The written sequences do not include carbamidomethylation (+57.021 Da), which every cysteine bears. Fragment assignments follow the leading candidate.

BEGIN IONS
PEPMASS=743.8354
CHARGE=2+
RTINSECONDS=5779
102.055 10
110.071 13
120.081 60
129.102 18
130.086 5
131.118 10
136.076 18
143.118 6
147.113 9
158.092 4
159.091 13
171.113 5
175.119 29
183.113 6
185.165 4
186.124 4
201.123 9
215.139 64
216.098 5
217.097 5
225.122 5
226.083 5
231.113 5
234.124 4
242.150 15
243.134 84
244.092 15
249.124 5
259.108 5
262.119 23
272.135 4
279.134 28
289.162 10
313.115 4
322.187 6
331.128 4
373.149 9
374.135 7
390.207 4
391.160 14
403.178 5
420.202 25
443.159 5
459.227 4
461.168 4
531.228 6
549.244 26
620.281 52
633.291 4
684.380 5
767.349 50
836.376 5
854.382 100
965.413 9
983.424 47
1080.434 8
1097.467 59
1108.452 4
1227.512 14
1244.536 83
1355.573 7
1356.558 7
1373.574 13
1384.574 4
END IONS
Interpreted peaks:
175.119: y1 +R
289.162: y2 +N
420.202: y3 +M
549.244: y4 +E
620.281: y5 +A
767.349: y6 +F
854.382: y7 +S
983.424: y8 +E
1097.467: y9 +N
1244.536: y10 +F
1373.574: y11 +Q[+0.9840]
243.134: b2 +IQ[+0.9840]
390.207: b3 +F
633.291: b5 +NE
158.092: y1-NH3
272.135: y2-NH3
403.178: y3-NH3
836.376: y7-H2O
965.413: y8-H2O
1080.434: y9-NH3
1227.512: y10-NH3
1355.573: y11-H2O
1356.558: y11-NH3
225.122: b2-H2O
215.139: a2
216.098: int(NE-CO)
226.083: int(NE-H2O)
234.124: int(FN-CO)
244.092: int(NE)
262.119: int(FN)
391.160: int(Q[+0.9840]FN)
102.055: imm E
120.081: imm F
Best candidate: IQ[+0.9840]FNESFAEMNR
Probability: 0.99
Mass error: +0.3 ppm; Backbone bonds with an ion: 11 of 11; Protein match: Cytochrome c oxidase subunit 4 isoform 1, mitochondrial (Cox4i1, P19783); Protein positions: 84-95; Taxon: Mus musculus; Neutral mass: 1485.656 Da; Order taken from the database: none

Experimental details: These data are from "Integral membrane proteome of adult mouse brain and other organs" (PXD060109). Source organism: Mus musculus. Sample conditions: genotype: wild type; material: kidney; extract: integral membrane fraction (carbonate-extracted); time: adult. Digestion: trypsin.